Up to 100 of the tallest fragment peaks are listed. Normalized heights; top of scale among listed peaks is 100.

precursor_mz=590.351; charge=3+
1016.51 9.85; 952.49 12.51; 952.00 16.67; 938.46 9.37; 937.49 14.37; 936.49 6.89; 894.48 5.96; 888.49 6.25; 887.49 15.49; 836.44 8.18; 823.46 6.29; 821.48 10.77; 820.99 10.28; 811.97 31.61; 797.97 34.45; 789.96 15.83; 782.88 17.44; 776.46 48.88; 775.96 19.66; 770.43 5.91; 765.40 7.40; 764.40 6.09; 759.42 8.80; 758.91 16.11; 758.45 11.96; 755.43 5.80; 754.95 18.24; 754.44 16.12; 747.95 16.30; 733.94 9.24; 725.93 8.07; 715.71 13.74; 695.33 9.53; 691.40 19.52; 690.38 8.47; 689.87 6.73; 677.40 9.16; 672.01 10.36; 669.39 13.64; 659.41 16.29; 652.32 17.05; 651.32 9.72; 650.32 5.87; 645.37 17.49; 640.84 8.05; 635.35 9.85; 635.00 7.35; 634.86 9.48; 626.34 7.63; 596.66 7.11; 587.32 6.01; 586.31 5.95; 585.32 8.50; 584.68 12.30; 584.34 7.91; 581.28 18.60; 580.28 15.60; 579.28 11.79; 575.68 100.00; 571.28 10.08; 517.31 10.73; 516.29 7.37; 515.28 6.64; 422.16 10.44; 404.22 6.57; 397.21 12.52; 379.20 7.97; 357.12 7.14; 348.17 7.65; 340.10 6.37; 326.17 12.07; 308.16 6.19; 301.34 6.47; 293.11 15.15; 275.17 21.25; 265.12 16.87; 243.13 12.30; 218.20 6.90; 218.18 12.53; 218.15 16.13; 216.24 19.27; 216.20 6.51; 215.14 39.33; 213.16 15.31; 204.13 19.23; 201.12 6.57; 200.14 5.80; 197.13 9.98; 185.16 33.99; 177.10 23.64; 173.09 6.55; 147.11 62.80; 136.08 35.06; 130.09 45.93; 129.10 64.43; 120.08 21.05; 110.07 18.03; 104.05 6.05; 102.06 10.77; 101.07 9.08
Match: TPRQSLSIRQTLLGAK
Probability: 90%
Other contenders: none
Chemical formula: C76H137N25O23 | Calculated mass: 1768.0319 Da | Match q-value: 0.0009 | Protein: Rho GTPase-activating protein 21 (Arhgap21, Q6DFV3) | Position in protein: 1068-1083 | Protein's organism: Mus musculus | Measured neutral mass: 1768.031 Da | Order not fixed by the main ion series: T1-S7, I8-Q10
Annotated peaks:
- y1+, 147.11
- y2+, 218.15
- y3+, 275.17
- b7+, 770.43
- b10++, 584.34
- b11++, 634.86
- b12++, 691.40
- b13++, 747.95
- b14++, 776.46
- b15++, 811.97
- y1-H2O+, 129.10
- y1-NH3+, 130.09
- y2-H2O+, 200.14
- y2-NH3+, 201.12
- b11-NH3++, 626.34
- p-NH3+++, 584.68
- imm(Q), 101.07

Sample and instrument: organism=Mus musculus. Conditions of this sample: strain: C57BL/10J; extract: SDS lysate, MED FASP LysC and trypsin digest. The digest was prepared with trypsin. Run on Q Exactive HF, fragmented with HCD.